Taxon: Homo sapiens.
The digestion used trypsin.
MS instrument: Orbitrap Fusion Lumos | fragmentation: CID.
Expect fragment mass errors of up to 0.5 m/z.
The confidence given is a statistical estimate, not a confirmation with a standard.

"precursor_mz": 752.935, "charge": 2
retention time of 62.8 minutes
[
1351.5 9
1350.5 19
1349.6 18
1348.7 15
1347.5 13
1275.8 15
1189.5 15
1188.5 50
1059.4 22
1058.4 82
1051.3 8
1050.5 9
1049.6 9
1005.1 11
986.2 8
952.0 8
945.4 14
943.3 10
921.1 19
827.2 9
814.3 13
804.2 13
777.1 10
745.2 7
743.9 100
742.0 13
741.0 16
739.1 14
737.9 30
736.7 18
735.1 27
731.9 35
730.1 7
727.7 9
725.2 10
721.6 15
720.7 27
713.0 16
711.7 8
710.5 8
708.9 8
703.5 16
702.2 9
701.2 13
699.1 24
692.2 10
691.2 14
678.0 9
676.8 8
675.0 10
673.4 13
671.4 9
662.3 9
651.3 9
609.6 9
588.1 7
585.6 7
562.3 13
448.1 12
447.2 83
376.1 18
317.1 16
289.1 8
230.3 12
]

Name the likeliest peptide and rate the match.
1. [TMT6plex]-SPSSLLEDAK[TMT6plex] - 99%

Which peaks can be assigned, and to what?
a1 at 289.1, b1 at 317.1, y1 at 376.1, y2 at 447.2, y2 isotope at 448.1, y3 at 562.3, y9-H2O^2 at 585.6, b4 at 588.1, y4 at 691.2, b5 at 701.2, parent-H2O^2 at 743.9, y5 at 804.2, b6 at 814.3, b8 at 1058.4, b8 isotope at 1059.4, y9 at 1188.5, y9 isotope at 1189.5